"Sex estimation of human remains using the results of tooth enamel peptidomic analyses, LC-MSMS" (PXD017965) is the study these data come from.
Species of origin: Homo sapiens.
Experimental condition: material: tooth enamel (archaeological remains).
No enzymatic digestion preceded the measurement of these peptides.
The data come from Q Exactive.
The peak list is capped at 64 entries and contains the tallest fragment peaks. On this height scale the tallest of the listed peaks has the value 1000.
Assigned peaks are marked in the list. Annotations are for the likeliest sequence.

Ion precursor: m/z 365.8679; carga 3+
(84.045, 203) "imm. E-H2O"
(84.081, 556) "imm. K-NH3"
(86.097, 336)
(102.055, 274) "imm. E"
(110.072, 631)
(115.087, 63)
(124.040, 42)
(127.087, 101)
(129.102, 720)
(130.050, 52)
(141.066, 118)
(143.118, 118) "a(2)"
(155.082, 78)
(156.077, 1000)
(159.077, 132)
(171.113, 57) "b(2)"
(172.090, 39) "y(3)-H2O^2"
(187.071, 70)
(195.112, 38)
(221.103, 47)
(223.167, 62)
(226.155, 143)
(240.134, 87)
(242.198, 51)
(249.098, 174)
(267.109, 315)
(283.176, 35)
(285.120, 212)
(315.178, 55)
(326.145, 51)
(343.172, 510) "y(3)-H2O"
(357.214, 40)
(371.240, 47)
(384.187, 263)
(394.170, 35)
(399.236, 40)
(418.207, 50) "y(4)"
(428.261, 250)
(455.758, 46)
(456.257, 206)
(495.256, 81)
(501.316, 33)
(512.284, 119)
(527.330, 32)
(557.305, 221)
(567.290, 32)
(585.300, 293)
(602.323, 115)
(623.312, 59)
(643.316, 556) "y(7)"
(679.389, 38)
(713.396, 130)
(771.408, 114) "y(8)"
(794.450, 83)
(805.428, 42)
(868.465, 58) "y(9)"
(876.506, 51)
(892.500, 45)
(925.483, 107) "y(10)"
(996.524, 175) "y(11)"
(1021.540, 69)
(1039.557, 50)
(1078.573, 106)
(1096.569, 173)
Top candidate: VAGPKGPAGERG
ID confidence: 99%
Mods: none
Chemical formula: C46H78N16O15
Calculated mass: 1094.5833 Da
Explained intensity: 28%
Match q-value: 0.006
From protein: Collagen alpha-1(I) chain (COL1A1, P02452)
Location: 501-512
Measured neutral mass: 1094.582 Da
Residues whose order the peaks leave open: G6-A8, G9-G12